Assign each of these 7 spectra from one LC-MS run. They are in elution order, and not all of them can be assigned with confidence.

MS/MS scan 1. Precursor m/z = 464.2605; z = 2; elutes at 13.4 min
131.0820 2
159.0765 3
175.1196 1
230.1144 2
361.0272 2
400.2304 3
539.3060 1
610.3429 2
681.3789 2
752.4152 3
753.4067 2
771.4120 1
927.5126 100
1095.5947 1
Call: RVNASPAGR 80%
Peaks accounted for:
131.0820 2 none
159.0765 3 none
175.1196 1 y1
230.1144 2 none
361.0272 2 none
400.2304 3 y4
539.3060 1 none
610.3429 2 none
681.3789 2 none
752.4152 3 none
753.4067 2 b8
771.4120 1 y8
927.5126 100 prec
1095.5947 1 none

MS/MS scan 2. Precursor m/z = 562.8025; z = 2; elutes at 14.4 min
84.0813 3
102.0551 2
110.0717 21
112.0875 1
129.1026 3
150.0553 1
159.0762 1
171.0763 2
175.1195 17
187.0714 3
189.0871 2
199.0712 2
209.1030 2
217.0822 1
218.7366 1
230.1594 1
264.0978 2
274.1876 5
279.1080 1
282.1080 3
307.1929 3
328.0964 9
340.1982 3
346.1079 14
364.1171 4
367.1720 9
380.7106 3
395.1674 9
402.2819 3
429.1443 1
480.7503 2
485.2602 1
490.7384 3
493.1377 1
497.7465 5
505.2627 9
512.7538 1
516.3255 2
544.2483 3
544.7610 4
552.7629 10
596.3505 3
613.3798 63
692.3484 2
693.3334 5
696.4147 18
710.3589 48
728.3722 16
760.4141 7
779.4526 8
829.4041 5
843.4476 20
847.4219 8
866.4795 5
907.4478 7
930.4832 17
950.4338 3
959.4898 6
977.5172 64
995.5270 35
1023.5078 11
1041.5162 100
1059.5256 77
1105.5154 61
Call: unknown

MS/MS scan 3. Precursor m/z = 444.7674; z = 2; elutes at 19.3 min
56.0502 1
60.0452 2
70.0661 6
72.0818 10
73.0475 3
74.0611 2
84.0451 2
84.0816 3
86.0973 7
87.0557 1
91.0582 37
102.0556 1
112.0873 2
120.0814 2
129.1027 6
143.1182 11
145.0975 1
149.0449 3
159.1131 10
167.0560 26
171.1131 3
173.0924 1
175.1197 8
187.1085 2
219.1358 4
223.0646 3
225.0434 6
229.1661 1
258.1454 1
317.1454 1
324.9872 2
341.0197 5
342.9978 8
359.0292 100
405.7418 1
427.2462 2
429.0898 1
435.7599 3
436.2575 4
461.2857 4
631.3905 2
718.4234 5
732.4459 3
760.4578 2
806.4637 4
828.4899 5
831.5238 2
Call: AVSGLAKSR 30%; or IGSLQKSR 5%
More than one peptide fits the precursor and some of the fragments.
Peaks accounted for (first sequence):
56.0502 1 none
60.0452 2 S immonium
70.0661 6 none
72.0818 10 V immonium
73.0475 3 none
74.0611 2 none
84.0451 2 none
84.0816 3 K-NH3 immonium
86.0973 7 L/I immonium
87.0557 1 none
91.0582 37 none
102.0556 1 none
112.0873 2 R-NH3 immonium
120.0814 2 none
129.1027 6 none
143.1182 11 a2
145.0975 1 none
149.0449 3 none
159.1131 10 none
167.0560 26 none
171.1131 3 b2
173.0924 1 none
175.1197 8 y1
187.1085 2 none
219.1358 4 none
223.0646 3 none
225.0434 6 none
229.1661 1 none
258.1454 1 b3
317.1454 1 none
324.9872 2 none
341.0197 5 none
342.9978 8 none
359.0292 100 none
405.7418 1 none
427.2462 2 none
429.0898 1 none
435.7599 3 prec-H2O++
436.2575 4 prec-NH3++
461.2857 4 y4
631.3905 2 y6
718.4234 5 y7
732.4459 3 none
760.4578 2 none
806.4637 4 none
828.4899 5 none
831.5238 2 none

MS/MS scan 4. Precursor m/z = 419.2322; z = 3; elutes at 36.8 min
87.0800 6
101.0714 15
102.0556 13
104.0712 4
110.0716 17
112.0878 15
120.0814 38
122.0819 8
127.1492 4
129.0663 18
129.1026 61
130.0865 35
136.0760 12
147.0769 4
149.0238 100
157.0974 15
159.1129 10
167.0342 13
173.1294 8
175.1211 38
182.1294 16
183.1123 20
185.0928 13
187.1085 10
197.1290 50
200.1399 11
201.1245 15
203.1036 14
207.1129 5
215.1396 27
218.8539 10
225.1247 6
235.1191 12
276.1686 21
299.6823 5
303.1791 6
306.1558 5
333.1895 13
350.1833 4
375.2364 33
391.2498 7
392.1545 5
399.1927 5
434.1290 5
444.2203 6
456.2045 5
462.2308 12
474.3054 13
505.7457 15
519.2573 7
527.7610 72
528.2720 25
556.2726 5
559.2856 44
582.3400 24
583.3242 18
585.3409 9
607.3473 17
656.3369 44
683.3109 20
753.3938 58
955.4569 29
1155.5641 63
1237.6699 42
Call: QVFKPPPEGTR 99%
Monoisotopic mass: 1254.6721 Da
Precursor error: +2.1 ppm
Species: Homo sapiens
Order taken from the database: Q1-K4
Peaks accounted for:
87.0800 6 none
101.0714 15 a1
102.0556 13 E immonium
104.0712 4 none
110.0716 17 none
112.0878 15 R-NH3 immonium
120.0814 38 F immonium
122.0819 8 none
127.1492 4 none
129.0663 18 none
129.1026 61 none
130.0865 35 none
136.0760 12 none
147.0769 4 none
149.0238 100 none
157.0974 15 none
159.1129 10 none
167.0342 13 none
173.1294 8 none
175.1211 38 y1
182.1294 16 none
183.1123 20 none
185.0928 13 none
187.1085 10 none
197.1290 50 none
200.1399 11 a2
201.1245 15 none
203.1036 14 none
207.1129 5 none
215.1396 27 none
218.8539 10 none
225.1247 6 none
235.1191 12 none
276.1686 21 y2
299.6823 5 none
303.1791 6 none
306.1558 5 none
333.1895 13 y3
350.1833 4 none
375.2364 33 none
391.2498 7 none
392.1545 5 none
399.1927 5 none
434.1290 5 none
444.2203 6 y4-H2O
456.2045 5 none
462.2308 12 y4
474.3054 13 none
505.7457 15 none
519.2573 7 none
527.7610 72 none
528.2720 25 none
556.2726 5 none
559.2856 44 y5
582.3400 24 b5-H2O
583.3242 18 b5-NH3
585.3409 9 none
607.3473 17 none
656.3369 44 y6
683.3109 20 none
753.3938 58 y7
955.4569 29 none
1155.5641 63 none
1237.6699 42 none

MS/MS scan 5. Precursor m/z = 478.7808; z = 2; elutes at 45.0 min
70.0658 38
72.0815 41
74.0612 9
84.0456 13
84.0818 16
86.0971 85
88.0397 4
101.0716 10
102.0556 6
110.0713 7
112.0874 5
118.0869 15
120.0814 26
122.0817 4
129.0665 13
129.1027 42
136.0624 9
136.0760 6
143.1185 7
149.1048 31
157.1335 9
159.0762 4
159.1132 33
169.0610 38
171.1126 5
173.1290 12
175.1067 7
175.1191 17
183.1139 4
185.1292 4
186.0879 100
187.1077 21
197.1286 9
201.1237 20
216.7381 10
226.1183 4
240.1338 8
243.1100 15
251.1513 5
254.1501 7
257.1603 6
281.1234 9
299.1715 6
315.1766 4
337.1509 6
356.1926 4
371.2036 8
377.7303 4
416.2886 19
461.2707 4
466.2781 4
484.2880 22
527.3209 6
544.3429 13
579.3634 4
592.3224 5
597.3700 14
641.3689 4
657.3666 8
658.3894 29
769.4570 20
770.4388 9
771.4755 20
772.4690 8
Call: GQINQKLGV 90%
Monoisotopic mass: 955.5451 Da
Precursor error: +2.1 ppm
Species: Homo sapiens
Order taken from the database: G1-Q2, K6-L7
Peaks accounted for:
70.0658 38 none
72.0815 41 V immonium
74.0612 9 none
84.0456 13 Q-NH3 immonium
84.0818 16 K-NH3 immonium
86.0971 85 L/I immonium
88.0397 4 none
101.0716 10 Q immonium
102.0556 6 none
110.0713 7 none
112.0874 5 none
118.0869 15 y1
120.0814 26 none
122.0817 4 none
129.0665 13 none
129.1027 42 none
136.0624 9 none
136.0760 6 none
143.1185 7 int LG-CO
149.1048 31 none
157.1335 9 none
159.0762 4 none
159.1132 33 none
169.0610 38 b2-NH3
171.1126 5 int LG
173.1290 12 none
175.1067 7 y2
175.1191 17 none
183.1139 4 none
185.1292 4 none
186.0879 100 b2
187.1077 21 none
197.1286 9 none
201.1237 20 none
216.7381 10 none
226.1183 4 none
240.1338 8 none
243.1100 15 int NQ
251.1513 5 none
254.1501 7 none
257.1603 6 int QK
281.1234 9 none
299.1715 6 b3
315.1766 4 none
337.1509 6 none
356.1926 4 int QIN
371.2036 8 int NQK
377.7303 4 y7-NH3++
416.2886 19 y4
461.2707 4 none
466.2781 4 none
484.2880 22 int INQK
527.3209 6 y5-NH3
544.3429 13 y5
579.3634 4 none
592.3224 5 none
597.3700 14 none
641.3689 4 y6-NH3
657.3666 8 none
658.3894 29 y6
769.4570 20 none
770.4388 9 none
771.4755 20 y7
772.4690 8 none

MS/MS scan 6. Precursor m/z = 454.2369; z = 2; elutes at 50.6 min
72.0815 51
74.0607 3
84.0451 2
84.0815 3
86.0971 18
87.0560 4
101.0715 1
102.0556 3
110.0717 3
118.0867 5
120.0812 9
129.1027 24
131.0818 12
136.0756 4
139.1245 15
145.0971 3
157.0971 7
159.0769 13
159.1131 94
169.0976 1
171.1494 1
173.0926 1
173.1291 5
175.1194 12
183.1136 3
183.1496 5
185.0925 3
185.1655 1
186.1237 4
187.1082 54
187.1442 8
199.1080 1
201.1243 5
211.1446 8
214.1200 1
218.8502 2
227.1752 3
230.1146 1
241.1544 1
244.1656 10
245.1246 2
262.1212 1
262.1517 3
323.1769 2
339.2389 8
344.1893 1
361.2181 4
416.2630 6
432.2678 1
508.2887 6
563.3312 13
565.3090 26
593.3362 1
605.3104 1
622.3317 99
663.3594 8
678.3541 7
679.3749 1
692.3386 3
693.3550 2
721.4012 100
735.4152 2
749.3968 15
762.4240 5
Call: not identified

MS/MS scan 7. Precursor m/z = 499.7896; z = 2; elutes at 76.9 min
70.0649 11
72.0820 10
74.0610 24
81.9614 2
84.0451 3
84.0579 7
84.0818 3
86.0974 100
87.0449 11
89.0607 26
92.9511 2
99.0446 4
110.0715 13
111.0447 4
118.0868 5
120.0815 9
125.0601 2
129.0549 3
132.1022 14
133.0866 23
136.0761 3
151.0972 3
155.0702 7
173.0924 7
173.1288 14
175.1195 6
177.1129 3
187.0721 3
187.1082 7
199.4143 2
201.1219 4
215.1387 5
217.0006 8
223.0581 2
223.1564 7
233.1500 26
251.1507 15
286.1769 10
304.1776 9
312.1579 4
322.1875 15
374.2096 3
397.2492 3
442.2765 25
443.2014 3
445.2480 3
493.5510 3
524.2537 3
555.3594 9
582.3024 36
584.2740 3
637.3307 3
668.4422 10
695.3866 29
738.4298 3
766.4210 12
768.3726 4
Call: HLAPYLATL 80%
Peaks accounted for:
70.0649 11 P immonium
72.0820 10 none
74.0610 24 T immonium
81.9614 2 none
84.0451 3 none
84.0579 7 none
84.0818 3 none
86.0974 100 L/I immonium
87.0449 11 none
89.0607 26 none
92.9511 2 none
99.0446 4 none
110.0715 13 H immonium
111.0447 4 none
118.0868 5 none
120.0815 9 none
125.0601 2 none
129.0549 3 none
132.1022 14 y1
133.0866 23 none
136.0761 3 Y immonium
151.0972 3 none
155.0702 7 none
173.0924 7 int AT
173.1288 14 none
175.1195 6 none
177.1129 3 none
187.0721 3 none
187.1082 7 none
199.4143 2 none
201.1219 4 b4-H2O++
215.1387 5 y2-H2O
217.0006 8 none
223.0581 2 none
223.1564 7 a2
233.1500 26 y2
251.1507 15 b2
286.1769 10 y3-H2O
304.1776 9 b3-H2O
312.1579 4 none
322.1875 15 b3
374.2096 3 int PYL
397.2492 3 none
442.2765 25 none
443.2014 3 none
445.2480 3 int LAPY
493.5510 3 none
524.2537 3 none
555.3594 9 none
582.3024 36 b5
584.2740 3 none
637.3307 3 none
668.4422 10 none
695.3866 29 b6
738.4298 3 a7
766.4210 12 b7
768.3726 4 none

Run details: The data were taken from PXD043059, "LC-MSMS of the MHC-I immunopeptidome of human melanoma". Organism of origin: Homo sapiens. Sample details: extract: MHC class I immunoprecipitated peptides. The peptides under study were measured in the absence of a protease digestion step. MS used: orbitrap.